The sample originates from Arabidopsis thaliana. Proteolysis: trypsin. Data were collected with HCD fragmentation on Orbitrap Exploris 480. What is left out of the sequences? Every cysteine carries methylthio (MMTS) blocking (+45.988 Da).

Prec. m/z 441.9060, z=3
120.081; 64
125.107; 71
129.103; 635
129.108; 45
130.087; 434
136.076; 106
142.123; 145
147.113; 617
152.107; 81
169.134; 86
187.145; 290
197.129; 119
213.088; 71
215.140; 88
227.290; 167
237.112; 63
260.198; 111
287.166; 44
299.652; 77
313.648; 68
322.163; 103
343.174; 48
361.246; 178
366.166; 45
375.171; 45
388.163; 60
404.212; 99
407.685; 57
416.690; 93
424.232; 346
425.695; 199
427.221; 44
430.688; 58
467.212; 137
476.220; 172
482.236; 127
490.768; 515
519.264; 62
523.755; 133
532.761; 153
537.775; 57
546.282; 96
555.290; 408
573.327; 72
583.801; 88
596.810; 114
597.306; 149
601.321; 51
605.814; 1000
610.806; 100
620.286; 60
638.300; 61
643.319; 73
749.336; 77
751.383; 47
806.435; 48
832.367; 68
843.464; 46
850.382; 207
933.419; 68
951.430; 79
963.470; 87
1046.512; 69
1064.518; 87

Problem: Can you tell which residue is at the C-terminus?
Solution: The residue is lysine (K).

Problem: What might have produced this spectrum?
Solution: LTEHRNPDTLK (99%)

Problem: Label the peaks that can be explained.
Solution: 147.113: y1 | 260.198: y2 | 361.246: y3 | 573.327: y5 | 287.166: y5^2 | 843.464: y7 | 490.768: y8^2 | 555.290: y9^2 | 605.814: y10^2 | 404.212: y10^3 | 215.140: b2 | 751.383: b6 | 963.470: b8 | 482.236: b8^2 | 1064.518: b9 | 532.761: b9^2 | 129.103: y1-18 | 130.087: y1-17 | 546.282: y9-18^2 | 596.810: y10-18^2 | 597.306: y10-17^2 | 197.129: b2-18 | 1046.512: b9-18 | 523.755: b9-18^2 | 187.145: a2 | 213.088: internal PD | 427.221: internal PDTL